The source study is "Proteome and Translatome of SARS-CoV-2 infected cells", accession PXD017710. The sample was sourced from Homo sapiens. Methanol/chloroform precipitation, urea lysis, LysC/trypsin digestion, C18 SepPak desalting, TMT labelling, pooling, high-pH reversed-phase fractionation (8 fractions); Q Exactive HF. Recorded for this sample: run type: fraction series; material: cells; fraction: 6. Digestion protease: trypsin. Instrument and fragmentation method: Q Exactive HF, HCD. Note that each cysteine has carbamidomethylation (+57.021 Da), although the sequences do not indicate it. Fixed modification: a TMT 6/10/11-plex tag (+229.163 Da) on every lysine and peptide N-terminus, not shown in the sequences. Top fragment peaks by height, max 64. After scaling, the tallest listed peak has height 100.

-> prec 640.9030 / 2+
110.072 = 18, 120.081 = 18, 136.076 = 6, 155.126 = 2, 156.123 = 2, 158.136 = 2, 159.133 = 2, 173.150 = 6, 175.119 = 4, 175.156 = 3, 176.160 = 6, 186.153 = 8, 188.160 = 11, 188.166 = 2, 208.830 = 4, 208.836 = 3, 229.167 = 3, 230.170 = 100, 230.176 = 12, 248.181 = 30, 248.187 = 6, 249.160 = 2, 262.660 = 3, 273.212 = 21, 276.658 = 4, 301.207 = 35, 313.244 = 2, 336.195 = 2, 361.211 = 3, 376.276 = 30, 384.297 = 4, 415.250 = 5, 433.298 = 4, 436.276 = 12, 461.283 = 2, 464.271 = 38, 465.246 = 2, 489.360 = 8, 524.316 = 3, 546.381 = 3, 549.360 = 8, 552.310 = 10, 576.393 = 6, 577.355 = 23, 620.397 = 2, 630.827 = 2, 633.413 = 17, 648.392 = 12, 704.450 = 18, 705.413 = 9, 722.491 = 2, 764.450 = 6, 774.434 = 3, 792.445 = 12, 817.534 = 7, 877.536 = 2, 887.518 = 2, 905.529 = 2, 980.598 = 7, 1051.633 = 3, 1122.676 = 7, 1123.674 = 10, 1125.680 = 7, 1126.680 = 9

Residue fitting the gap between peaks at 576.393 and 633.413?
Observed 57.020, residue mass 57.021, matched to glycine (G).

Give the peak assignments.
230.170 = cleaved tag, 464.271 = b_2, 301.207 = b_1, 376.276 = y_1, 577.355 = b_3, 273.212 = a_1, 704.450 = y_5, 633.413 = y_4, 792.445 = b_6, 648.392 = b_4, 436.276 = a_2, 705.413 = b_5, 489.360 = y_2, 549.360 = a_3, 817.534 = y_6, 980.598 = y_7, 136.076 = immonium Y, 576.393 = y_3, 764.450 = a_6, 774.434 = b_6-H2O, 905.529 = b_7, 877.536 = a_7, 887.518 = b_7-H2O, 620.397 = a_4

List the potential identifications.
1) AYLAGSIK: 99%